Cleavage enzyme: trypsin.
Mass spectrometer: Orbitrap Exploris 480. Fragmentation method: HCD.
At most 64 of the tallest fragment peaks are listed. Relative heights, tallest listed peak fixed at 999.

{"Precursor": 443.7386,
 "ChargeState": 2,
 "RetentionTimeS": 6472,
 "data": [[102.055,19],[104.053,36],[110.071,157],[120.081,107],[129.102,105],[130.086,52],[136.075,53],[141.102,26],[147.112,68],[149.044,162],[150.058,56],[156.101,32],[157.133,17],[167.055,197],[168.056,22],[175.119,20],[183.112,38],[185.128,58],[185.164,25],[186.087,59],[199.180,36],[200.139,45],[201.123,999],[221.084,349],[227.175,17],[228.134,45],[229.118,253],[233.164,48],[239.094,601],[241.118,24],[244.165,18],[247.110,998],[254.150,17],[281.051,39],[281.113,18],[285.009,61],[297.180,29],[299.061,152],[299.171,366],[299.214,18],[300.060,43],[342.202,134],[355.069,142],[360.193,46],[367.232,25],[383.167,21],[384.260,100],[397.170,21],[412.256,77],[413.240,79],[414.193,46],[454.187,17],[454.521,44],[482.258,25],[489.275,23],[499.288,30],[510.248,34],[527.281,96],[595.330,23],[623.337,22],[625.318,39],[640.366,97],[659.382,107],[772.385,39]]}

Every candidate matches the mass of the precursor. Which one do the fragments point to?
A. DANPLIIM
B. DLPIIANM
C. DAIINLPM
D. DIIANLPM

Choose D, DIIANLPM. Series b and y, matched ions: 1 for A, 2 for B, 6 for C and 8 for D.

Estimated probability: 0.99
Peaks accounted for:
- a(2)+, 201.123
- y(2)+, 247.110
- internal IAN, 299.171
- b(2)+, 229.118
- b(3)+, 342.202
- b(6)+, 640.366
- b(5)+, 527.281
- b(4)+, 413.240
- internal IIAN, 412.256
- internal AN, 186.087
- internal IA, 185.128
- y(1)+, 150.058
- y(3)+, 360.193
- internal NL-CO, 200.139
- internal NL, 228.134
- internal II-CO, 199.180
- imm(M), 104.053
- a(5)+, 499.288
- b(6)-NH3+, 623.337
- internal II, 227.175
- internal IA-CO, 157.133